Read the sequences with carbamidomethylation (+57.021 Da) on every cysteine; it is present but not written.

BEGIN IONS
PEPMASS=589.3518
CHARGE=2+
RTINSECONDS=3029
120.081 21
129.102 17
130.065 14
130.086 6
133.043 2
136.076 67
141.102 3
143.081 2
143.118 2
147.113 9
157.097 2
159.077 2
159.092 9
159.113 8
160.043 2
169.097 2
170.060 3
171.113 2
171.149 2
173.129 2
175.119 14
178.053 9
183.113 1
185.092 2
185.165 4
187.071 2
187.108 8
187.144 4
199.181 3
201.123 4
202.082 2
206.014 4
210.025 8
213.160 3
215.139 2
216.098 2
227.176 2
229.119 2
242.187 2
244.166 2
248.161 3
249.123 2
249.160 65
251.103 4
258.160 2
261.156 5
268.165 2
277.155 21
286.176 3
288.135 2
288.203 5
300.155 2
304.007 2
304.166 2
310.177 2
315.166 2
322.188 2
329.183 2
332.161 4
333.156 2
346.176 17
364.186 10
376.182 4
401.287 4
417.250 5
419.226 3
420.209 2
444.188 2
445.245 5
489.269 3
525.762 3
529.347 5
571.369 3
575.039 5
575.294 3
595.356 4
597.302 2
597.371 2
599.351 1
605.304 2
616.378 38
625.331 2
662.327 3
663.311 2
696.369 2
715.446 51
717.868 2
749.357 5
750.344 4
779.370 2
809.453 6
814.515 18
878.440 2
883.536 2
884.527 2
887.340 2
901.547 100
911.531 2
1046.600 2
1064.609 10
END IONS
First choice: LYSVVSQLIR (prob. 99%)
Mods: none; Molecular formula: C54H92N14O15; Monoisotopic mass: 1176.6867 Da; Backbone bonds with an ion: 9 of 9; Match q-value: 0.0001; Observed mass: 1176.689 Da
Fragment ions: y1 175.12, y2 288.20, y3 401.29, y4 529.35, y5 616.38, y6 715.45, y7 814.52, y8 901.55, y9 1064.61, b2 277.16, b3 364.19, y5-17 599.35, y8-18 883.54, y8-17 884.53, y9-18 1046.60, b3-18 346.18, b4-18 445.25, a2 249.16, int. SV-28 159.11, int. SV-18 169.10, int. SV 187.11, int. LI-28 199.18, int. SQ 216.10, int. LI 227.18, int. YS 251.10, int. SVV-18 268.17, int. SVV 286.18, int. VSQ 315.17, int. SQL 329.18, imm(Y) 136.08

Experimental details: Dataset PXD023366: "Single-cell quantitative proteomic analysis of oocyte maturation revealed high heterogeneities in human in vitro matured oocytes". Sample source (organism): Homo sapiens. Enzyme used for proteolysis: trypsin. Spectra were recorded on Q Exactive HF using HCD fragmentation.